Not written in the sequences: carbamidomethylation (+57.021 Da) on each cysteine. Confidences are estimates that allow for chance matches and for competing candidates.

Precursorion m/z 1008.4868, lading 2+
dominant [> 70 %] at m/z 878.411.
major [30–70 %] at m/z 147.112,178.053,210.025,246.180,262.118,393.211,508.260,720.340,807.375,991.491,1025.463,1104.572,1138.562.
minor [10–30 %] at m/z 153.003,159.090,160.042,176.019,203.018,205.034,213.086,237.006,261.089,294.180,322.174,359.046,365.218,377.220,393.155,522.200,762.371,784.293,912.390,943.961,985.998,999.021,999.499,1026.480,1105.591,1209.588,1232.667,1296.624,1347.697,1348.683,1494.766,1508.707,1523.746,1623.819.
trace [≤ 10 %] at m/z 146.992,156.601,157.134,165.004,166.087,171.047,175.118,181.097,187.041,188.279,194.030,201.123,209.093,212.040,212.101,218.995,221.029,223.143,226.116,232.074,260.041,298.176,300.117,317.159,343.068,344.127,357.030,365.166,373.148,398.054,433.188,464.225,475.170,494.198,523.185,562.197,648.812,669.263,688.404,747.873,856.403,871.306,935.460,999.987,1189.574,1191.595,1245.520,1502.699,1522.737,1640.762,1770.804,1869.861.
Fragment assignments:
147.112 → y1
213.086 → int. PD
246.180 → y2
261.089 → int. ME
262.118 → b3
300.117 → int. SPD
344.127 → int. PDM
377.220 → y3
393.155 → b4
508.260 → y4
522.200 → b5
523.185 → int. MEFD
648.812 → b12^2+
669.263 → b6
720.340 → y6
784.293 → b7
807.375 → y7
878.411 → y8
912.390 → b8
991.491 → y9
1025.463 → b9
1104.572 → y10
1138.562 → b10
1191.595 → b11-H2O
1209.588 → b11
1232.667 → y11
1296.624 → b12
1347.697 → y12
1494.766 → y13
1508.707 → b14
1623.819 → y14
1770.804 → b16
1869.861 → b17
Best candidate: GGFMEFDKLIASPDMMVK, probability 99%
PTMs: none | Chemical formula: C90H142N20O26S3 | Calculated monoisotopic mass: 2014.9566 Da | Mass error: +1.2 ppm | Explained intensity: 53% | Backbone bonds with an ion: 14 of 17 | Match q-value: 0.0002 | Neutral mass: 2014.959 Da

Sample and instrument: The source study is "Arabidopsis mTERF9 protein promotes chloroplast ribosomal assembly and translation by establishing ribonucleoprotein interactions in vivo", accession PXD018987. Taxon: Arabidopsis thaliana. Enzyme: trypsin. The mass spectrometer used for acquisition was Q Exactive.